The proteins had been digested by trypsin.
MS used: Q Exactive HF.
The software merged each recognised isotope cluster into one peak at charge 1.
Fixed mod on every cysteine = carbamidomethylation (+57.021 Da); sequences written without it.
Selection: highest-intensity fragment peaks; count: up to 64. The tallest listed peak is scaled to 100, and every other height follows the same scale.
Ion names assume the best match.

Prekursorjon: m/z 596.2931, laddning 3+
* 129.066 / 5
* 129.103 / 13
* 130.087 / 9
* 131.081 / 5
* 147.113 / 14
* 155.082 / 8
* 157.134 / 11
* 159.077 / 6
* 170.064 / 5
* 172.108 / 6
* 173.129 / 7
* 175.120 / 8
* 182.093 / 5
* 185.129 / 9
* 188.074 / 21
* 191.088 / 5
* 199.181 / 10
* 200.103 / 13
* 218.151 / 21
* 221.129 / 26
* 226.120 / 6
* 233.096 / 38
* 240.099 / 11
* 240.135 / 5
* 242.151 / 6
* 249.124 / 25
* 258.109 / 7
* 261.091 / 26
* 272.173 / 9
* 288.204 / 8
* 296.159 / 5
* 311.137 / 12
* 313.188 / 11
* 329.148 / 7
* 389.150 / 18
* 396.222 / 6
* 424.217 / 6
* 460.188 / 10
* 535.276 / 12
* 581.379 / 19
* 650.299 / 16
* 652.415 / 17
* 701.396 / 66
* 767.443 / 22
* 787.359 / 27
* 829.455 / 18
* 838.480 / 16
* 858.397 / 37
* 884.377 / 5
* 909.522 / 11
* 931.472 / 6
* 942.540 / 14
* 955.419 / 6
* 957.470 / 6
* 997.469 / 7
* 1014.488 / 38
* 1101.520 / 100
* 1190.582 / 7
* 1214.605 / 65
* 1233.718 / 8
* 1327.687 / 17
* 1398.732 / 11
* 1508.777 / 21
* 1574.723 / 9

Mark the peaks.
129.103: y(1)-H2O, 130.087: y(1)-NH3, 147.113: y(1), 157.134: internal-AI-CO, 172.108: internal-QA-CO, 185.129: internal-AI, 200.103: internal-QA, 218.151: y(2), 233.096: a(2), 240.099: internal-EQ-H2O, 258.109: internal-EQ, 261.091: b(2), 311.137: internal-EQA-H2O, 313.188: internal-QAI, 329.148: internal-EQA, 389.150: b(3), 460.188: b(4), 535.276: y(5), 650.299: y(6), 787.359: y(7), 858.397: y(8), 957.470: y(9), 997.469: y(10)-NH3, 1014.488: y(10), 1101.520: y(11), 1214.605: y(12), 1327.687: y(13), 1398.732: y(14), 1508.777: y(15)-H2O

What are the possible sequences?
MEQAIISGVAHDTSEAK (near certain, 99%)